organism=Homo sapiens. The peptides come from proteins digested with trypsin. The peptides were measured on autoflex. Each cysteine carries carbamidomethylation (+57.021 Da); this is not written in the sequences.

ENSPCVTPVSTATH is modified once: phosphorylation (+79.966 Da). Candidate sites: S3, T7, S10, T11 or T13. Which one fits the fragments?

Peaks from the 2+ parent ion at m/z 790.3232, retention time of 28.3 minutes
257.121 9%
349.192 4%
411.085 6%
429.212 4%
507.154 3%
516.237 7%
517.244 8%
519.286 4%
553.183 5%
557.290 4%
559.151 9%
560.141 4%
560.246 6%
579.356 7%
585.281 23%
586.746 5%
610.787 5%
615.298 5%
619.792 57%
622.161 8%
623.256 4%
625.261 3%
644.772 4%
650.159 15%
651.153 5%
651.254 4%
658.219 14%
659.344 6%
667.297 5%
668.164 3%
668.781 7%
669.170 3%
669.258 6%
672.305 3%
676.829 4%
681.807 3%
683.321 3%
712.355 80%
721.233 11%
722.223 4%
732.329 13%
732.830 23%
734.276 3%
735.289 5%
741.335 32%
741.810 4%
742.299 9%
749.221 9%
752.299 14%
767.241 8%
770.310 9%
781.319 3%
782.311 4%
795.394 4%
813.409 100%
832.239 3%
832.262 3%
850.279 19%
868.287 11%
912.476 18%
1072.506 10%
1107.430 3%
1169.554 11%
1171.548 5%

The modification is located at S3, i.e. ENS[Phospho]PCVTPVSTATH. Judged by y11++ at 585.281, y8 at 813.409 and y9 at 912.476, the fit is to S3 and not to T7. What is seen for y11++ at 585.281, y7 at 712.355 and y8 at 813.409 fits S3 and does not fit S10. Modification at S3 explains y11++ at 585.281, y7 at 712.355 and y8 at 813.409; modification at T11 does not.

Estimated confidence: firm
What each peak is: 813.409: y8 | 712.355: y7 | 619.792: y12-H3PO4++ | 741.335: parent-H3PO4++ | 585.281: y11++ | 850.279: b7-H2O | 912.476: y9 | 650.159: b5-H2O | 868.287: b7 | 1169.554: y11 | 1072.506: y10 | 257.121: y2 | 770.310: b7-H3PO4 | 749.221: b6-H2O | 767.241: b6 | 516.237: y5 | 668.781: y12++ | 411.085: b3 | 669.258: b6-H3PO4 | 615.298: y6 | 651.153: b5-NH3 | 557.290: PVSTAT internal | 795.394: y8-H2O | 429.212: y4 | 668.164: b5 | 781.319: parent-H2O++